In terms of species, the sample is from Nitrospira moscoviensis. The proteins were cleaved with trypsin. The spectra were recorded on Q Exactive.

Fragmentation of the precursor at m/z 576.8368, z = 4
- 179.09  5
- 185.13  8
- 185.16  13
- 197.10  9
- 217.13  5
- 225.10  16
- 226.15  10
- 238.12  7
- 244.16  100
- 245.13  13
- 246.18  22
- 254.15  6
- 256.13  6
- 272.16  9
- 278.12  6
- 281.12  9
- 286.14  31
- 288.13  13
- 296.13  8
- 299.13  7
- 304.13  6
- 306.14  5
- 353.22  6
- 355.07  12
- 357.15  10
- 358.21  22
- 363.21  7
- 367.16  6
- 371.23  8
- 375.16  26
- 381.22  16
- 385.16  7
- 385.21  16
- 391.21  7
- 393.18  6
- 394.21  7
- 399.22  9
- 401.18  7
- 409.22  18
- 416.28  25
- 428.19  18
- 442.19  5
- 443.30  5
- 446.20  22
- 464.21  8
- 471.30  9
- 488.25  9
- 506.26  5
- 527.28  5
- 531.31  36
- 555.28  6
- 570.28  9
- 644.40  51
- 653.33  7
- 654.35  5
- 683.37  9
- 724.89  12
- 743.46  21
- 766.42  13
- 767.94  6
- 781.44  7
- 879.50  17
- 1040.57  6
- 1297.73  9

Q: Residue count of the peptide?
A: Number of residues: 22.

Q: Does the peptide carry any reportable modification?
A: None.

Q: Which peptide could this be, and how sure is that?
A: LASHPFLIKPGTEGLVIDGLVK - near certain

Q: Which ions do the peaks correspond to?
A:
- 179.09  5 [?]
- 185.13  8 [b_2]
- 185.16  13 [?]
- 197.10  9 [SH-CO internal]
- 217.13  5 [PF-CO internal]
- 225.10  16 [SH internal]
- 226.15  10 [KP internal]
- 238.12  7 [PGT-H2O internal]
- 244.16  100 [a_3]
- 245.13  13 [PF internal]
- 246.18  22 [y_2]
- 254.15  6 [b_3-H2O]
- 256.13  6 [PGT internal]
- 272.16  9 [b_3]
- 278.12  6 [ASH-H2O internal]
- 281.12  9 [?]
- 286.14  31 [IDG internal]
- 288.13  13 [?]
- 296.13  8 [ASH internal]
- 299.13  7 [?]
- 304.13  6 [?]
- 306.14  5 [?]
- 353.22  6 [?]
- 355.07  12 [?]
- 357.15  10 [?]
- 358.21  22 [PFL internal]
- 363.21  7 [?]
- 367.16  6 [?]
- 371.23  8 [?]
- 375.16  26 [?]
- 381.22  16 [a_4]
- 385.16  7 [?]
- 385.21  16 [?]
- 391.21  7 [b_4-H2O]
- 393.18  6 [?]
- 394.21  7 [?]
- 399.22  9 [EGLV internal]
- 401.18  7 [?]
- 409.22  18 [b_4]
- 416.28  25 [y_4]
- 428.19  18 [?]
- 442.19  5 [PGTEG internal]
- 443.30  5 [?]
- 446.20  22 [?]
- 464.21  8 [?]
- 471.30  9 [PFLI internal]
- 488.25  9 [?]
- 506.26  5 [b_5]
- 527.28  5 [?]
- 531.31  36 [y_5]
- 555.28  6 [PGTEGL internal]
- 570.28  9 [?]
- 644.40  51 [y_6]
- 653.33  7 [b_6]
- 654.35  5 [?]
- 683.37  9 [?]
- 724.89  12 [b_14^2]
- 743.46  21 [y_7]
- 766.42  13 [b_7]
- 767.94  6 [?]
- 781.44  7 [b_15^2]
- 879.50  17 [b_8]
- 1040.57  6 [?]
- 1297.73  9 [y_13]

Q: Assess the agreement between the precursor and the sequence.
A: Calc. m/z 576.8386, error -3.1 ppm.

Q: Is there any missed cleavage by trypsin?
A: No, none.

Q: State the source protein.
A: Putative NADH-quinone oxidoreductase, subunit G (NITMOv2_0163, A0A0K2G6N0), residues 443 to 464.

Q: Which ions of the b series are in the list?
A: b2, b3, b4, b5, b6, b7, b8, b14 and b15.